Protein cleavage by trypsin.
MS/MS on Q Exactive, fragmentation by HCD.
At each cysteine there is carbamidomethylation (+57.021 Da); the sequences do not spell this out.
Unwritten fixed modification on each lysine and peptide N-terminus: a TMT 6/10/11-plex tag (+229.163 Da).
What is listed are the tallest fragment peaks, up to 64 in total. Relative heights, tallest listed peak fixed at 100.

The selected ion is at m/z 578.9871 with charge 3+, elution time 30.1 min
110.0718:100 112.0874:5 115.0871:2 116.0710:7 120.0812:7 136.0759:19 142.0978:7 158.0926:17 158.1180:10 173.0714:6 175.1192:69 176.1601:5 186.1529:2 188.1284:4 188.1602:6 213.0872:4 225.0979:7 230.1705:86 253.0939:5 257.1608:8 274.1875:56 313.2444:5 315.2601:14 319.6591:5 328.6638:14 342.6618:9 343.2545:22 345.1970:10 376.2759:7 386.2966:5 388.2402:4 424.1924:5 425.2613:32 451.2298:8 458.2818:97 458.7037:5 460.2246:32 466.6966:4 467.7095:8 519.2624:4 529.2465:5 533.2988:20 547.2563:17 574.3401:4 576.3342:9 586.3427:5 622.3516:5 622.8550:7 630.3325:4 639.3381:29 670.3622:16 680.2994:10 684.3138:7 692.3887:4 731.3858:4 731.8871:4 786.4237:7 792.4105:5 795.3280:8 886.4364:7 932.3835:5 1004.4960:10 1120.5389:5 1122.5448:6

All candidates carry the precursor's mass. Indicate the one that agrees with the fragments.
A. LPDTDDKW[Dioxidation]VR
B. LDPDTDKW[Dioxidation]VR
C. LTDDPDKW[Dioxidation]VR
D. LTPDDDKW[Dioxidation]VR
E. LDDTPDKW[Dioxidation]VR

B (LDPDTDKW[Dioxidation]VR). b and y ions matched to peaks: 7 for A, 11 for B, 7 for C, 7 for D and 9 for E.

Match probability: 0.90
Explained peaks:
Imm-R-NH3 112.0874
y1-NH3+ 158.0926
y1+ 175.1192
internal-DP 213.0872
intact tag 230.1705
y2-NH3+ 257.1608
y2+ 274.1875
a1+ 315.2601
b1+ 343.2545
y4++ 425.2613
b2+ 458.2818
y6++ 533.2988
internal-TDK 574.3401
internal-KW[Dioxidation] 576.3342
b7++ 622.3516
b7++ isotope 622.8550
y8-H2O++ 630.3325
y8++ 639.3381
b4+ 670.3622
b8++ 731.3858
b8++ isotope 731.8871
internal-PDTDK 786.4237
internal-TDKW[Dioxidation] 792.4105
b6+ 886.4364
internal-PDTDKW[Dioxidation] 1004.4960